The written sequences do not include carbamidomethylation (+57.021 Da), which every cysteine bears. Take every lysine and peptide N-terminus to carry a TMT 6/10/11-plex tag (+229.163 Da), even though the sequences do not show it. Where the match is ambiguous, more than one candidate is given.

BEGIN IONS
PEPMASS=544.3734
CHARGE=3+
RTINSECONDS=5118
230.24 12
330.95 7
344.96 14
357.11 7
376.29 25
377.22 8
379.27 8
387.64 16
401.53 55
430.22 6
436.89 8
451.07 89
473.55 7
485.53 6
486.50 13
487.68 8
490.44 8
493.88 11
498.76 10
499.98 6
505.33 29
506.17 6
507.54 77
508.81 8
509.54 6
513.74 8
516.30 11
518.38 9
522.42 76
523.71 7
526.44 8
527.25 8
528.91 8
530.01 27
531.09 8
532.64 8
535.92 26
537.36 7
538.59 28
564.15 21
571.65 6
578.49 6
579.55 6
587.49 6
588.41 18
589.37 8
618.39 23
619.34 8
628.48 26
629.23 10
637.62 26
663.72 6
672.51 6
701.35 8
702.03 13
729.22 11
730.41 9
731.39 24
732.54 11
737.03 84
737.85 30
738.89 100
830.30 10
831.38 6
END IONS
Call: KTLVIIEK - 99%
Elemental formula: C68[13C]12H142N13[15N]3O18
Calculated mass: 1630.1002 Da
Share of listed intensity explained: 39%
Cleavages seen: 7 of 7
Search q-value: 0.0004
From protein: Protein PAT1 homolog 1 (PATL1, Q86TB9)
Taxon: Homo sapiens
Neutral mass: 1630.098 Da
Order not fixed by the main ion series: none
Peak labels: 344.96 b2 2+; 376.29 y1; 377.22 y1 iso1; 401.53 b3 2+; 451.07 b4 2+; 505.33 y2; 506.17 y2 iso1; 507.54 b5 2+; 538.59 parent-H2O 3+; 564.15 b6 2+; 587.49 b1; 618.39 y3; 619.34 y3 iso1; 628.48 b7 2+; 731.39 y4; 732.54 y4 iso1

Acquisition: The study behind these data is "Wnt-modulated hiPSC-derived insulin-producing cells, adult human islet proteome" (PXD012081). Source species: Homo sapiens. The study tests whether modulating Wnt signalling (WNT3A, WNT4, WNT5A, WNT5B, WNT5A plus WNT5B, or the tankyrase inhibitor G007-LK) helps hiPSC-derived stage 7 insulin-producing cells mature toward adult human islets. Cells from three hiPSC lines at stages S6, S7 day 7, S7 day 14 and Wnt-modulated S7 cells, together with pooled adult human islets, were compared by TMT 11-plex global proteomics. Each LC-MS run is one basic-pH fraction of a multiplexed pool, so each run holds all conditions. Recorded for this sample: run type: fraction series; material: hiPSC-derived pancreatic endocrine cells and adult pancreatic islets (mixed in TMT pool); extract: basic pH reversed-phase peptide fraction. Proteins were subjected to digestion with trypsin. Instrument: Orbitrap Fusion (fragmentation by CID). Fragments were measured at unit resolution, so match them within 0.5 m/z.